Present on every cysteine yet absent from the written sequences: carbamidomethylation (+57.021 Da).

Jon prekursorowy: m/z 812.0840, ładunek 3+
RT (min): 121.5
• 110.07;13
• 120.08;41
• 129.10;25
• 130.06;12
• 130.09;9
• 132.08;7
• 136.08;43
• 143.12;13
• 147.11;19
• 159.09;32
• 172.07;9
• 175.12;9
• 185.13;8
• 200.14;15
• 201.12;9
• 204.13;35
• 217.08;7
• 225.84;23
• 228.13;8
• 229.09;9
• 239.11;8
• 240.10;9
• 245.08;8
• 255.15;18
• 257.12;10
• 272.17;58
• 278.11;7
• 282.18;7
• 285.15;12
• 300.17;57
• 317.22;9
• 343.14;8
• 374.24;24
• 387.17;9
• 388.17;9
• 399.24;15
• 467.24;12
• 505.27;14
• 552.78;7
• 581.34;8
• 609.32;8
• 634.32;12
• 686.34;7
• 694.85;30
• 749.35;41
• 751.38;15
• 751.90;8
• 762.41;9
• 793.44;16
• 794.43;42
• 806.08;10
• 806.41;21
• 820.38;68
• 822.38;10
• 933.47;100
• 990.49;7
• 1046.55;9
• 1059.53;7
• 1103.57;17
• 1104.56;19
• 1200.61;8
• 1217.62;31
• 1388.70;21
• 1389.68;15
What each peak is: y1 (147.11); y2 (204.13); y3 (317.22); y4 (374.24); y5 (505.27); y6 (634.32); y7 (749.35); y8 (820.38); y9 (933.47); y9^2+ (467.24); y10 (1046.55); y11 (1103.57); y12^2+ (609.32); b2 (300.17); b3 (399.24); b6 (762.41); b8 (990.49); b9 (1104.56); b10 (1217.62); b12 (1388.70); y1-H2O (129.10); y1-NH3 (130.09); y20-NH3^2+ (1059.53); b5-H2O (581.34); b10-NH3 (1200.61); a2 (272.17); precursor-H2O^3+ (806.08); precursor-NH3^3+ (806.41); internal NG (172.07); internal LA (185.13); internal SL (201.12); internal DE-CO (217.08); internal NL (228.13); internal NN (229.09); internal DE (245.08); internal YN (278.11); internal LNG (285.15); internal NNN (343.14); imm(Y) (136.08); imm(W) (159.09)
Interpretation: WLVSLYNNNLNGILADEMGLGK
Posterior probability: 99%
Competing matches: nothing close
Modified residues: none | Chemical formula: C109H172N28O33S | Monoisotopic mass: 2433.2362 Da | Error: -2.5 ppm | Matched intensity: 70% | Bonds covered: 17 of 21 | From protein: SWI/SNF-related matrix-associated actin-dependent regulator of chromatin subfamily A member 4 (SMARCA4, P51532) | Protein positions: 764-785 | Protein's organism: Homo sapiens | Neutral mass: 2433.230 Da | Peptide ends: one end was not made by the enzyme | Residues the ladder does not order: W1-L2, S4-Y6

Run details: Taxonomy: Homo sapiens. Conditions of this sample: strain: Expi293F; material: purified recombinant PBAF complex bound to acetylated nucleosome; treatment: DSS cross-linking with ADP-BeF3. The proteins were cleaved with trypsin. MS instrument: Q Exactive | fragmentation: HCD.